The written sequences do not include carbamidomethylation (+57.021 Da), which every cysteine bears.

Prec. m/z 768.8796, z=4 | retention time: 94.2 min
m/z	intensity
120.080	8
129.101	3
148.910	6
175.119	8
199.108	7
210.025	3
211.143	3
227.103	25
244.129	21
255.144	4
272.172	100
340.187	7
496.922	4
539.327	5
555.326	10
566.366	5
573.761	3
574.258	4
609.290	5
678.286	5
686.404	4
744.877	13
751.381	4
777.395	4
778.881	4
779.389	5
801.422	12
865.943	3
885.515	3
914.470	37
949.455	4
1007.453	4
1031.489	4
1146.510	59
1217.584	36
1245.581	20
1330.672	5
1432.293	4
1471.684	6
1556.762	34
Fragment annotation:
120.080: immonium F
175.119: y1
199.108: internal-PT
211.143: internal-IP
227.103: internal-PE
255.144: y2-NH3
272.172: y2
340.187: internal-PEI
496.922: y13+++
539.327: b5
573.761: b10++
574.258: y10-H2O++
686.404: b6
744.877: y13++
777.395: y6
801.422: b7
865.943: y15++
914.470: y16++
949.455: y8
1031.489: b9
1146.510: b10
1217.584: a11
1245.581: b11
1471.684: b13
Putative peptide: LRAPTFDDDDVPEIPLITDGDFSRDPR
P(correct): 99%
Modified residues: none | Elemental formula: C134H206N36O47 | Calculated mass: 3071.4836 Da | Precursor error: +1.8 ppm | Intensity explained: 76% | Bonds covered: 13 of 26 | Protein: Zinc knuckle protein (TGME49_248940, A0A125YP15) | Species: Toxoplasma gondii

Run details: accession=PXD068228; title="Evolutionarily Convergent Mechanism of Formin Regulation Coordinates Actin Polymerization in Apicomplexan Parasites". The sample analysed here came from Toxoplasma gondii ME49. The sample: strain: ME49; extract: in-gel tryptic digest. Proteins were proteolysed with trypsin. Measurements were performed with Orbitrap Eclipse as the instrument.